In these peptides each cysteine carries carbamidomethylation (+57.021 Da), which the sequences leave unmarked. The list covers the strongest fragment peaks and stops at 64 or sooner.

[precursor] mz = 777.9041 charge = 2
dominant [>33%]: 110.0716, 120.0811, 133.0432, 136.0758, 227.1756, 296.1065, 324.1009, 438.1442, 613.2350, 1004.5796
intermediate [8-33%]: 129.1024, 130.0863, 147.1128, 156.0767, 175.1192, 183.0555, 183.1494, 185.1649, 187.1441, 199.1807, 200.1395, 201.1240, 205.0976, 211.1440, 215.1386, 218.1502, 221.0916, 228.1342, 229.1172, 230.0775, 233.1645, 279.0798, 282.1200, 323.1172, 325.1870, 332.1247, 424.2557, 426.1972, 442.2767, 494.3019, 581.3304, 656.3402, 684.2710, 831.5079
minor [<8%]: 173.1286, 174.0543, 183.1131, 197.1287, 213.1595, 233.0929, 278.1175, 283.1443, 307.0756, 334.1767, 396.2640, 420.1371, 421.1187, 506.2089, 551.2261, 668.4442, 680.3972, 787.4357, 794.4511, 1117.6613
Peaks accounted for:
| m/z | ion |
|---|---|
| 129.1024 | y1-H2O |
| 130.0863 | y1-NH3 |
| 133.0432 | a1 |
| 136.0758 | imm. Y |
| 147.1128 | y1 |
| 183.1494 | internal-LP-CO |
| 200.1395 | y2-H2O |
| 201.1240 | y2-NH3 |
| 211.1440 | internal-LP |
| 218.1502 | y2 |
| 228.1342 | internal-NL |
| 296.1065 | a2 |
| 324.1009 | b2 |
| 325.1870 | internal-NLP |
| 420.1371 | b3-H2O |
| 421.1187 | b3-NH3 |
| 424.2557 | internal-PLNV |
| 438.1442 | b3 |
| 494.3019 | y4 |
| 551.2261 | b4 |
| 581.3304 | y5 |
| 680.3972 | y6 |
| 1004.5796 | y9 |
| 1117.6613 | y10 |
Leading candidate: CYNLPLNVSYLAK (confidence 99%)
PTMs: only the fixed ones; Chemical formula: C71H111N17O20S; Explained intensity: 55%; Bond coverage: 8 of 12; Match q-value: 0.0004; Organism: Spodoptera frugiperda; Precursor neutral mass: 1553.794 Da; Residues whose order the peaks leave open: C1-Y2, P5-N7, Y10-L11

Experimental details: The study's record names Spodoptera frugiperda and Trichoplusia ni. Sample details: strain: Sf21; material: cells; extract: tryptic peptides, high pH reversed-phase prefractionated; method: MaxQuant Andromeda peak list, HCD FTMS. Proteolytic enzyme: trypsin. Fragment m/z values are singly charged equivalents where a charge could be assigned, and as recorded otherwise.